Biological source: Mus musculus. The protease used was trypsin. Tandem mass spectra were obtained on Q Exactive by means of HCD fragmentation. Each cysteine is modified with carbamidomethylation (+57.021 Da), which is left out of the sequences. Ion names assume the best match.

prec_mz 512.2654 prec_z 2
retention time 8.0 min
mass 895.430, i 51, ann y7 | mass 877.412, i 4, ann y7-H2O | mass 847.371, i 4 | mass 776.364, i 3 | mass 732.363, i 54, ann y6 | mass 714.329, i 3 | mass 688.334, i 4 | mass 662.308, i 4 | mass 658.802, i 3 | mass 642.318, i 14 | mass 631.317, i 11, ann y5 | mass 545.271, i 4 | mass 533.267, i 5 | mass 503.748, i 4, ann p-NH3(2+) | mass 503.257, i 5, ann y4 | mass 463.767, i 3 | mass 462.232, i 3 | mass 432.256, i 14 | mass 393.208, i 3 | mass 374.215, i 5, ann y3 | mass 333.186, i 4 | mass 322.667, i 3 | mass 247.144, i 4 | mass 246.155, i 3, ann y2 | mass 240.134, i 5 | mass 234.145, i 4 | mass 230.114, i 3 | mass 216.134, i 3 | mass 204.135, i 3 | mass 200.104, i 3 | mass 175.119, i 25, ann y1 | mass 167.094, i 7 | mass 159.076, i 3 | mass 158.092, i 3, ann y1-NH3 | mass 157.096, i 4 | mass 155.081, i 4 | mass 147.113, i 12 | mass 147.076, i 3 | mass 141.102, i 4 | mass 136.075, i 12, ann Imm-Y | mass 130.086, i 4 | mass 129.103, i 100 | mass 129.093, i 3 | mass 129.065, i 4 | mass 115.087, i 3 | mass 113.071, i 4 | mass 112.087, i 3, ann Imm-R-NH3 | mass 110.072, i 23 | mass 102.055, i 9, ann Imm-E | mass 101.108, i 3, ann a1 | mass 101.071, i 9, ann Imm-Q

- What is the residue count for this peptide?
  Number of residues: 8.

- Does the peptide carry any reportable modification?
  No modifications to list.

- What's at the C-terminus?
  Arginine, written R.

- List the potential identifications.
  KYTQEQAR [99%]

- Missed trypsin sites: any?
  The sequence shows 1: after K1.

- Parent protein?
  SPARC-related modular calcium-binding protein 2 (Smoc2, Q8CD91), residues 95 to 102.

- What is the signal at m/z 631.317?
  That's y5 at m/z 631.317, in other words the last 5 residues (QEQAR), charge 1+.

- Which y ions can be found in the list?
  y1, y2, y3, y4, y5, y6 and y7.